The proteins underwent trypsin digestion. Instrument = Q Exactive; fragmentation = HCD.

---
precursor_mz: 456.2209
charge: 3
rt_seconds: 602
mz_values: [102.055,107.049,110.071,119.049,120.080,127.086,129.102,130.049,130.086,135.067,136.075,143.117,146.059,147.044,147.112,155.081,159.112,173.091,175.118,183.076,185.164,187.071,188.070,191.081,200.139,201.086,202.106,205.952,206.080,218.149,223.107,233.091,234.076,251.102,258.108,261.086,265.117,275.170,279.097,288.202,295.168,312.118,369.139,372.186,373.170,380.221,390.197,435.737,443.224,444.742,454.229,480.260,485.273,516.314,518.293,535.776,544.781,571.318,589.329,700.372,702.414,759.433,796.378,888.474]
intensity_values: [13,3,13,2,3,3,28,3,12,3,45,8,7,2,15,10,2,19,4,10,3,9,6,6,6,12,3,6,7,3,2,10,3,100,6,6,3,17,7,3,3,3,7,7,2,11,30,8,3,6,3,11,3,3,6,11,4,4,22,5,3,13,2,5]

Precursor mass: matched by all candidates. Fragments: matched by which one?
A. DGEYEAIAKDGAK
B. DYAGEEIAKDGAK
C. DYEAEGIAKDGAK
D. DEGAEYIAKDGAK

DYEAEGIAKDGAK, candidate C. b and y ions with a match: 8 for A, 10 for B, 15 for C and 8 for D.

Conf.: 99%
Peak assignments: E immonium at 102.06; y1-H2O+ at 129.10; y1-NH3+ at 130.09; Y immonium at 136.08; y1+ at 147.11; int(EA-CO) at 173.09; int(EA-H2O) at 183.08; int(EG) at 187.07; y2-H2O+ at 200.14; int(EA) at 201.09; y2+ at 218.15; a2+ at 251.10; int(AEG) at 258.11; b2-H2O+ at 261.09; y3+ at 275.17; b2+ at 279.10; y6++ at 295.17; y4-H2O+ at 372.19; y4-NH3+ at 373.17; y8++ at 380.22; y4+ at 390.20; y9-H2O++ at 435.74; y9++ at 444.74; y10++ at 480.26; y5+ at 518.29; y11-H2O++ at 535.78; y11++ at 544.78; y6-H2O+ at 571.32; y6+ at 589.33; y7+ at 702.41; y8+ at 759.43; y9+ at 888.47